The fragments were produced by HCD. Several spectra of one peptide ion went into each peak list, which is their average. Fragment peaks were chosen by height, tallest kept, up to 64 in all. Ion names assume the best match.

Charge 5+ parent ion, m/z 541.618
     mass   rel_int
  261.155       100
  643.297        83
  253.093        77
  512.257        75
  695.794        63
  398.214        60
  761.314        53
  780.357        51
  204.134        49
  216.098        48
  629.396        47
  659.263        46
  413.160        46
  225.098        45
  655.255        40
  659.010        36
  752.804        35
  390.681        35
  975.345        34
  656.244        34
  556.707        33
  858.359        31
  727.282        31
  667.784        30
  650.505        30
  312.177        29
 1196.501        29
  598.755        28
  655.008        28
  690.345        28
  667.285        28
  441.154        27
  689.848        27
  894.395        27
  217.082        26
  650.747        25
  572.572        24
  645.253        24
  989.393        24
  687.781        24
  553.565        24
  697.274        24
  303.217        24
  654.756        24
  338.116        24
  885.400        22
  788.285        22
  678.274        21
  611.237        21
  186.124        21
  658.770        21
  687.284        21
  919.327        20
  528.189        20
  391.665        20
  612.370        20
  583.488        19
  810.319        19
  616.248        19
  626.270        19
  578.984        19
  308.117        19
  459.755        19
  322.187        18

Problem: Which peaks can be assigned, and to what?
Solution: {"204.134": "y2 +GK", "261.155": "y3 +G", "398.214": "y4 +H", "512.257": "y5 +N", "643.297": "y6 +M", "780.357": "y7 +H", "390.681": "y7 2+", "894.395": "y8 +N", "1196.501": "y11 +GNM", "598.755": "y11 2+", "667.285": "y12 2+ +H", "695.794": "y13 2+ +G", "761.314": "y14 2+ +M", "553.565": "y15 3+ +H", "858.359": "y16 2+ +G", "572.572": "y16 3+", "616.248": "y17 3+ +M", "727.282": "b7", "186.124": "y2-H2O", "626.270": "y6-NH3", "658.770": "y12-NH3 2+", "687.284": "y13-NH3 2+", "752.804": "y14-NH3 2+", "216.098": "int(SQ)", "225.098": "int(HS)", "253.093": "int(DH)", "441.154": "int(GMDH)", "667.784": "y12 2+ isotope", "687.781": "y13-NH3 2+ isotope"}

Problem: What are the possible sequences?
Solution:
1) AGMDHSQMMGHMGHGNMNHMNHGGK	0.99

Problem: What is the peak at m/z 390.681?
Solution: The peak at m/z 390.681 is assigned to y7 2+, which represents the last 7 residues (HMNHGGK), charge 2+.